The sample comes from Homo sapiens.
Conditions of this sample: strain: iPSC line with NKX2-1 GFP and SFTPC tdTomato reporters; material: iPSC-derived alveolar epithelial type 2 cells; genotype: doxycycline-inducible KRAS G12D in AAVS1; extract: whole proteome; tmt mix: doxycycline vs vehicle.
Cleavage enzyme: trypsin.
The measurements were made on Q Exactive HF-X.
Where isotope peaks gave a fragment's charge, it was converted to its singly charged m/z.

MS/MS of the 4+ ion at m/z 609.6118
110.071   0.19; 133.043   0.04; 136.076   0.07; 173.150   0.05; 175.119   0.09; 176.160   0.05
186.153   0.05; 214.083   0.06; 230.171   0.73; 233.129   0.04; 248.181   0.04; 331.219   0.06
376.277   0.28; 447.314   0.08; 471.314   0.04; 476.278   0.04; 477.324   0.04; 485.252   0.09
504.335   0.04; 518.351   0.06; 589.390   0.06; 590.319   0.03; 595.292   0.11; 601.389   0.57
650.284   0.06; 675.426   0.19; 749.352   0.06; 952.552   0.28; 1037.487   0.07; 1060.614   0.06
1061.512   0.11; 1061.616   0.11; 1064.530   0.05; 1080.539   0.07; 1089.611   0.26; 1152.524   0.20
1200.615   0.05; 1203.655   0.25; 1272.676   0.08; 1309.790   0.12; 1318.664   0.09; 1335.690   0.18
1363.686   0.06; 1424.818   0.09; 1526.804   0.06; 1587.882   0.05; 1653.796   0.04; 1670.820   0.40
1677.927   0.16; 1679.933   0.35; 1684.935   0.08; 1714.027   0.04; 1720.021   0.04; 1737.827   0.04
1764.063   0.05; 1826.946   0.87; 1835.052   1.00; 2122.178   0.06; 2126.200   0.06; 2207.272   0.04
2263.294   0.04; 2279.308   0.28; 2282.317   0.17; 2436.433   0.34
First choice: (+229.16)-TMQAVNK(+229.16)K(+229.16)MDPQK(+229.16)
Assignment confidence: firm, 99%
Mods: a TMT 6/10/11-plex tag on the N-terminus, a TMT 6/10/11-plex tag on K7, a TMT 6/10/11-plex tag on K8 and a TMT 6/10/11-plex tag on K13 | Chemical formula: C95[13C]16H191N23[15N]4O28S2 | Theoretical neutral mass: 2434.4211 Da | Error: -1.3 ppm | Cleavages seen: 6 of 12 | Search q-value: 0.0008 | From protein: Charged multivesicular body protein 2b (CHMP2B, Q9UQN3) | Location: 108-120 | Protein's organism: Homo sapiens | Observed mass: 2434.418 Da | Stretches of unproven order: M2-Q3, A4-M9
Assigned peaks:
110.071   0.19 = ?; 133.043   0.04 = ?; 136.076   0.07 = ?; 173.150   0.05 = ?; 175.119   0.09 = ?; 176.160   0.05 = ?
186.153   0.05 = ?; 214.083   0.06 = ?; 230.171   0.73 = tag ion; 233.129   0.04 = ?; 248.181   0.04 = ?; 331.219   0.06 = b1
376.277   0.28 = y1; 447.314   0.08 = ?; 471.314   0.04 = ?; 476.278   0.04 = ?; 477.324   0.04 = ?; 485.252   0.09 = ?
504.335   0.04 = y2; 518.351   0.06 = ?; 589.390   0.06 = ?; 590.319   0.03 = b3; 595.292   0.11 = ?; 601.389   0.57 = y3
650.284   0.06 = ?; 675.426   0.19 = ?; 749.352   0.06 = ?; 952.552   0.28 = ?; 1037.487   0.07 = ?; 1060.614   0.06 = ?
1061.512   0.11 = ?; 1061.616   0.11 = ?; 1064.530   0.05 = ?; 1080.539   0.07 = ?; 1089.611   0.26 = ?; 1152.524   0.20 = ?
1200.615   0.05 = ?; 1203.655   0.25 = ?; 1272.676   0.08 = ?; 1309.790   0.12 = ?; 1318.664   0.09 = ?; 1335.690   0.18 = ?
1363.686   0.06 = ?; 1424.818   0.09 = ?; 1526.804   0.06 = ?; 1587.882   0.05 = ?; 1653.796   0.04 = ?; 1670.820   0.40 = ?
1677.927   0.16 = ?; 1679.933   0.35 = ?; 1684.935   0.08 = ?; 1714.027   0.04 = ?; 1720.021   0.04 = b9; 1737.827   0.04 = ?
1764.063   0.05 = ?; 1826.946   0.87 = ?; 1835.052   1.00 = b10; 2122.178   0.06 = ?; 2126.200   0.06 = ?; 2207.272   0.04 = ?
2263.294   0.04 = ?; 2279.308   0.28 = ?; 2282.317   0.17 = ?; 2436.433   0.34 = ?